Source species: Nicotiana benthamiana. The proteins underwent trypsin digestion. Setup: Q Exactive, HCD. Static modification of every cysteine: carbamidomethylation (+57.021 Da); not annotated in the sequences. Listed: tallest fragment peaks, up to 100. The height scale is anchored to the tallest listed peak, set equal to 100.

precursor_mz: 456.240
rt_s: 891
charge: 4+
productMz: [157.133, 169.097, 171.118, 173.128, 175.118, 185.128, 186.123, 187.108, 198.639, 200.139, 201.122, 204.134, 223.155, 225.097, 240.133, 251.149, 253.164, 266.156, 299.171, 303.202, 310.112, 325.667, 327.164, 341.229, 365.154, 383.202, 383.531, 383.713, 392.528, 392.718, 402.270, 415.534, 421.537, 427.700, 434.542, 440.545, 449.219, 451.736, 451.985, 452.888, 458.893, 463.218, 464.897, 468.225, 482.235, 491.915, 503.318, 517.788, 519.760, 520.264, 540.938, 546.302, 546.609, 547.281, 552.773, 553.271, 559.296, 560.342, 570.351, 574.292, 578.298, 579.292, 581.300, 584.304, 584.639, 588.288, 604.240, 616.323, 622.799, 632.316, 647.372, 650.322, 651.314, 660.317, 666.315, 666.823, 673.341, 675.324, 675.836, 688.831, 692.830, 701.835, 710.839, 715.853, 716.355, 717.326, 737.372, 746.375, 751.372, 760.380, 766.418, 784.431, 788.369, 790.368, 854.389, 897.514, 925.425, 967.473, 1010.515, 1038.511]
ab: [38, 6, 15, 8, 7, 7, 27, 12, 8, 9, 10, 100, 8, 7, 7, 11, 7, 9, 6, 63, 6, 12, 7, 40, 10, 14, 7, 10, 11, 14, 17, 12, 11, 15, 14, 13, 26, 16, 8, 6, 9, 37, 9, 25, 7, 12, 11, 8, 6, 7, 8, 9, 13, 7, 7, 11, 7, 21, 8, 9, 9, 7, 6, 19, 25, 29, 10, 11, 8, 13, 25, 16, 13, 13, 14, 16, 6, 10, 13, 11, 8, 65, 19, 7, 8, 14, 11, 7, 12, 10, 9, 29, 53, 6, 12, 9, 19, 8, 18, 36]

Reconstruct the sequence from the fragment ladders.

The precursor is at m/z 456.240, its charge is 4+, and its neutral mass is 1820.931 Da.

y ladder from the C-terminus, baseline water + proton = 19.018:
y2 204.134: +185.116 = a mass that would fit G + K
y3 303.202: +99.068 = V
y4 402.270: +99.068 = V
y5 503.318: +101.048 = T
y6 560.342: +57.024 = G
y7 647.372: +87.030 = S
y8 784.431: +137.059 = H
y9 897.514: +113.083 = L/I
Last y ion to MH+: 924.42 = residues not identified by this step

b series, read from the N-terminus, beginning at a proton (1.007):
b2 185.128: +184.121 = a mass that would fit A + L/I
b3 341.229: +156.101 = R
b5 559.296: +218.067 = a mass that would fit A + M(+15.99), or M + S
b6 616.323: +57.027 = G
b7 673.341: +57.018 = G
b8 788.369: +115.028 = D
b9 925.425: +137.056 = H
b10 1038.511: +113.086 = L/I

Together the steps give <gap 184.121>R<gap 218.067>GGDHLHSGTVV<gap 185.116>, with each open stretch written as its mass. L = Leu or Ile.

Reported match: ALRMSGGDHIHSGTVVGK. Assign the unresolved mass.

184.121 = AL (calculated 184.121)
218.067 = MS (calculated 218.073)
185.116 = GK (calculated 185.116)
Its calculated mass is 1820.932 Da, and the precursor gives 1820.931.

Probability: 0.99
Annotation: 204.13 y2+, 303.20 y3+, 402.27 y4+, 503.32 y5+, 560.34 y6+, 647.37 y7+, 784.43 y8+, 392.72 y8++, 897.51 y9+, 517.79 y10++, 675.84 y14++, 546.61 y16+++, 584.30 y17+++, 185.13 b2+, 341.23 b3+, 171.12 b3++, 559.30 b5+, 616.32 b6+, 673.34 b7+, 788.37 b8+, 925.43 b9+, 463.22 b9++, 1038.51 b10+, 519.76 b10++, 588.29 b11++, 392.53 b11+++, 421.54 b12+++, 660.32 b13++, 440.55 b13+++, 710.84 b14++, 760.38 b15++, 186.12 y2-H2O+, 187.11 y2-NH3+, 766.42 y8-H2O+, 383.71 y8-H2O++, 622.80 b12-H2O++, 651.31 b13-H2O++, 701.84 b14-H2O++, 751.37 b15-H2O++, 157.13 a2+, 1010.52 a10+, 451.74 precursor-H2O++++, 451.99 precursor-NH3++++, 173.13 internal TV-CO, 201.12 internal TV, 223.16 internal HI-CO, 225.10 internal HS, 251.15 internal HI, 310.11 internal GDH, 520.26 b10++ iso1, 584.64 y17+++ iso1